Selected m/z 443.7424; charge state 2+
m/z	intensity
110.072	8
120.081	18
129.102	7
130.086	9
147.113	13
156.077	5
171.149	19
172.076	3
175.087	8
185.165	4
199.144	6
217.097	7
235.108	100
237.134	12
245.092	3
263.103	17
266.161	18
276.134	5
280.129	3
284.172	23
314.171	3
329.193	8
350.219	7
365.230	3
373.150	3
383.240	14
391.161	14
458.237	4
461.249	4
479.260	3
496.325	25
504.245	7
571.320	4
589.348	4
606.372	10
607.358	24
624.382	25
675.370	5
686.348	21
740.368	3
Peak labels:
* 110.072 = imm H
* 120.081 = imm F
* 129.102 = y1-H2O
* 130.086 = y1-NH3
* 147.113 = y1
* 235.108 = a2
* 237.134 = VH internal
* 245.092 = b2-H2O
* 263.103 = b2
* 266.161 = y2-H2O
* 276.134 = FQ internal
* 284.172 = y2
* 350.219 = IVH internal
* 365.230 = y3-H2O
* 373.150 = b3-H2O
* 383.240 = y3
* 391.161 = b3
* 496.325 = y4
* 504.245 = b4
* 607.358 = y5-NH3
* 624.382 = y5
* 740.368 = b6
Candidate peptides:
* N[+0.9840]FQIVHK, probability 99%
Calculated monoisotopic mass: 885.4709 Da | Error: -0.7 ppm | Bonds covered: 5 of 6 | Protein match: Tubby-related protein 3 (TULP3, O75386) | Protein positions: 390-396 | Organism: Homo sapiens | Neutral mass: 885.470 Da | Residues whose order the peaks leave open: N1-F2

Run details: In terms of species, the sample is from Homo sapiens. Protease for the digest: trypsin. Frag. method: HCD.